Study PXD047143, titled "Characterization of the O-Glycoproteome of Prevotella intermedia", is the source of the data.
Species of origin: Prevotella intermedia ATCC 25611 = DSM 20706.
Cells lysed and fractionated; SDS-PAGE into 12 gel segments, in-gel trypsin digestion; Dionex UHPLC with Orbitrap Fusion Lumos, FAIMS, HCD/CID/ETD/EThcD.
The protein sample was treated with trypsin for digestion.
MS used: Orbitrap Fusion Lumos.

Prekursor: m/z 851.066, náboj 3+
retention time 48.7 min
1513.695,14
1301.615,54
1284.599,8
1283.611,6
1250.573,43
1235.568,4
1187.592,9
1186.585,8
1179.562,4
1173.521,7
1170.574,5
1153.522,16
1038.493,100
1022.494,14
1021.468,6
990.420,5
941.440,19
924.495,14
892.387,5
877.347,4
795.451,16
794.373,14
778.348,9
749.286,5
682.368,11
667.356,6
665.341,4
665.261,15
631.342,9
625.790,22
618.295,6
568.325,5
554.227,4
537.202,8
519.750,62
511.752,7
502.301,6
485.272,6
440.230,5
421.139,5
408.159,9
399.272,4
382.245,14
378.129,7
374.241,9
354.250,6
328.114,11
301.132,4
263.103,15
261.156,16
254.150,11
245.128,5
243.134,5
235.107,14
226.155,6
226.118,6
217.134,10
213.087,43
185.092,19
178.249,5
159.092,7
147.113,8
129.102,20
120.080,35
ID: KPGVWNLEDFDPDPFM[Dioxidation]EQLNK, probability 0.90
PTMs: dioxidation on M16; Formula: C115H167N27O37S; Monoisotopic mass: 2550.1737 Da; Share of listed intensity explained: 93%; Bond coverage: 17 of 20; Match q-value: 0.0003; Stretches of unproven order: K1-P2, G3-V4, D9-F10
Annotation:
1513.695,14 "b(13)"
1301.615,54 "b(11)"
1284.599,8 "b(11)-NH3"
1283.611,6 "b(11)-H2O"
1250.573,43 "y(10)"
1235.568,4 "unknown"
1187.592,9 "b(10)+i"
1186.585,8 "b(10)"
1179.562,4 "unknown"
1173.521,7 "unknown"
1170.574,5 "unknown"
1153.522,16 "y(9)"
1038.493,100 "y(8)"
1022.494,14 "b(9)-NH3"
1021.468,6 "y(8)-NH3"
990.420,5 "unknown"
941.440,19 "y(7)"
924.495,14 "b(8)"
892.387,5 "unknown"
877.347,4 "unknown"
795.451,16 "b(7)"
794.373,14 "y(6)"
778.348,9 "PFM[Dioxidation]EQL internal"
749.286,5 "PDPFM[Dioxidation]E internal"
682.368,11 "b(6)"
667.356,6 "PGVWNL internal"
665.341,4 "b(6)-NH3"
665.261,15 "PFM[Dioxidation]EQ internal"
631.342,9 "y(5)"
625.790,22 "y(10)^2"
618.295,6 "unknown"
568.325,5 "b(5)"
554.227,4 "unknown"
537.202,8 "PFM[Dioxidation]E internal"
519.750,62 "y(8)^2"
511.752,7 "b(9)-NH3^2"
502.301,6 "y(4)"
485.272,6 "y(4)-NH3"
440.230,5 "PGVW internal"
421.139,5 "M[Dioxidation]EQ internal"
408.159,9 "PFM[Dioxidation] internal"
399.272,4 "unknown"
382.245,14 "b(4)"
378.129,7 "DFD internal"
374.241,9 "y(3)"
354.250,6 "a(4)"
328.114,11 "DPD internal"
301.132,4 "WN internal"
263.103,15 "DF internal"
261.156,16 "y(2)"
254.150,11 "PGV internal"
245.128,5 "PF internal"
243.134,5 "LE internal"
235.107,14 "DF-CO internal"
226.155,6 "b(2)"
226.118,6 "unknown"
217.134,10 "PF-CO internal"
213.087,43 "DP internal"
185.092,19 "DP-CO internal"
178.249,5 "unknown"
159.092,7 "W immonium"
147.113,8 "y(1)"
129.102,20 "y(1)-H2O"
120.080,35 "F immonium"